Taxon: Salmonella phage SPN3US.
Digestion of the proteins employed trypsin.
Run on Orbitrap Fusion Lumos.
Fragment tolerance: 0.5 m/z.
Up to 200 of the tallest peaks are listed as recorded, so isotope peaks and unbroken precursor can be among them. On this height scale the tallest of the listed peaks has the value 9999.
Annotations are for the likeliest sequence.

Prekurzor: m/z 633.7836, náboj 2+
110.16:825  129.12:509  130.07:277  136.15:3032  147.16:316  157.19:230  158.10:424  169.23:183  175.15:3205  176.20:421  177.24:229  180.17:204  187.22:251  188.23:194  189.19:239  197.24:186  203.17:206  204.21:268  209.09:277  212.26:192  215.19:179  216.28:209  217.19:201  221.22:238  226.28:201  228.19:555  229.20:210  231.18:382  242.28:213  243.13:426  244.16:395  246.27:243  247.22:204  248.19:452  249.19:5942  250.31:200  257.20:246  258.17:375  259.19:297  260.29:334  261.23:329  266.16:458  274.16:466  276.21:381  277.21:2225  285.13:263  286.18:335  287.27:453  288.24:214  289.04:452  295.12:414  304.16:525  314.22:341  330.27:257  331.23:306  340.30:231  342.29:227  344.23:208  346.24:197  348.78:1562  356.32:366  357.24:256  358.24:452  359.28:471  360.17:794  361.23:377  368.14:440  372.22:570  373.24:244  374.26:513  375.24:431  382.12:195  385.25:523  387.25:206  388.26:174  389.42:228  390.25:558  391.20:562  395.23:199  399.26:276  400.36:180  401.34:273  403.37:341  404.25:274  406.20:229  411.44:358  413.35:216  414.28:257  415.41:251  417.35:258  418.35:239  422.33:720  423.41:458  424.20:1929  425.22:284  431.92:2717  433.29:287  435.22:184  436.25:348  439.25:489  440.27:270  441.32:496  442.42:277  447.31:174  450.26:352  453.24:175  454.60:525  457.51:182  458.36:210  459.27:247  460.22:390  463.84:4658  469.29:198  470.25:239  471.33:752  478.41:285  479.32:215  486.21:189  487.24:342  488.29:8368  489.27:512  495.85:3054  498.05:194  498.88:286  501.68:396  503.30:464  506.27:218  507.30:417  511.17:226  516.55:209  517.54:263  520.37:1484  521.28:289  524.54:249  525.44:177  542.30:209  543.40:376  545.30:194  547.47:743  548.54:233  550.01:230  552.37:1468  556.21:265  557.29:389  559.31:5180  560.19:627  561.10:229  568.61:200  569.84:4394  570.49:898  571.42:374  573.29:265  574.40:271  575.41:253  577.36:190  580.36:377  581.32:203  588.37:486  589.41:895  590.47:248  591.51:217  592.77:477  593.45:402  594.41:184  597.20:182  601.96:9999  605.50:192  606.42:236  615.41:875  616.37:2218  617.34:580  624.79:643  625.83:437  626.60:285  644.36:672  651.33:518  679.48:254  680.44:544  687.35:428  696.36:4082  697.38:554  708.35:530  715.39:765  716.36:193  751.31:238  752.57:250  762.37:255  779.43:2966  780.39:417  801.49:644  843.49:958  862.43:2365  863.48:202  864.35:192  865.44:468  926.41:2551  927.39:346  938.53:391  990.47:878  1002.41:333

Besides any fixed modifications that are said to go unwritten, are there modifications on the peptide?
Yes. The peptide carries the following: oxidation on M3 and oxidation on M4.

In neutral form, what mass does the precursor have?
The expression (m/z − 1.00728) × 2 evaluates to 1265.553 Da.

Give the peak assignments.
175.15 -> y1 | 304.16 -> y2 | 391.20 -> y3 | 488.29 -> y4 | 559.31 -> y5 | 696.36 -> y6 | 348.78 -> y6++ | 843.49 -> y7 | 990.47 -> y8 | 495.85 -> y8++ | 552.37 -> y9++ | 277.21 -> b2 | 424.20 -> b3 | 708.35 -> b5 | 779.43 -> b6 | 406.20 -> b3-H2O | 249.19 -> a2 | 110.16 -> imm(H) | 425.22 -> b3 isotope | 489.27 -> y4 isotope | 560.19 -> y5 isotope | 697.38 -> y6 isotope | 780.39 -> b6 isotope

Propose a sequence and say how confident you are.
YIM[Oxidation]M[Oxidation]HAPSER (confidence 99%)

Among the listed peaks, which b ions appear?
b2, b3, b5 and b6.

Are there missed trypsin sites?
The peptide contains none.